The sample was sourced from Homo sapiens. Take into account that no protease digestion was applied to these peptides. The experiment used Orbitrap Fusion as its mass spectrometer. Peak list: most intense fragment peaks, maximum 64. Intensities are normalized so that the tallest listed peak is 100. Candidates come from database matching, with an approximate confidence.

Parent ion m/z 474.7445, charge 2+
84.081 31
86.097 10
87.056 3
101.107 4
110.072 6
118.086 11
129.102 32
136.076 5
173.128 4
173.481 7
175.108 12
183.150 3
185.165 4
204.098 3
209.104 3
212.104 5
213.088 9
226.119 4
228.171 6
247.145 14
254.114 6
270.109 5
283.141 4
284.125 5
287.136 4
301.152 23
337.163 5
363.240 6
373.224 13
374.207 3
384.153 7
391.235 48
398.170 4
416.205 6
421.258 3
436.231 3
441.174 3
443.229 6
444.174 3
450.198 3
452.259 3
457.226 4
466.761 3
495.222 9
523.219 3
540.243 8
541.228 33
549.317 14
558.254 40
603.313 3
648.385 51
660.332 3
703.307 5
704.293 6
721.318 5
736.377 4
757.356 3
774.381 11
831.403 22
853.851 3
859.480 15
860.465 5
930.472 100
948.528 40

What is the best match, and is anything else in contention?
KVYPDGNGV
Posterior probability: 0.99

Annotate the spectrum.
- immonium K-NH3, 84.081
- immonium N, 87.056
- a1, 101.107
- y1, 118.086
- immonium Y, 136.076
- y2, 175.108
- b2, 228.171
- int. PDG, 270.109
- a3, 363.240
- b3-H2O, 373.224
- b3-NH3, 374.207
- int. PDGN, 384.153
- b3, 391.235
- b8 2+, 416.205
- int. PDGNG, 441.174
- y5-NH3, 444.174
- y6-H2O, 540.243
- y6-NH3, 541.228
- y6, 558.254
- b5, 603.313
- b6, 660.332
- y7-H2O, 703.307
- y7-NH3, 704.293
- y7, 721.318
- b7-NH3, 757.356
- b7, 774.381
- b8, 831.403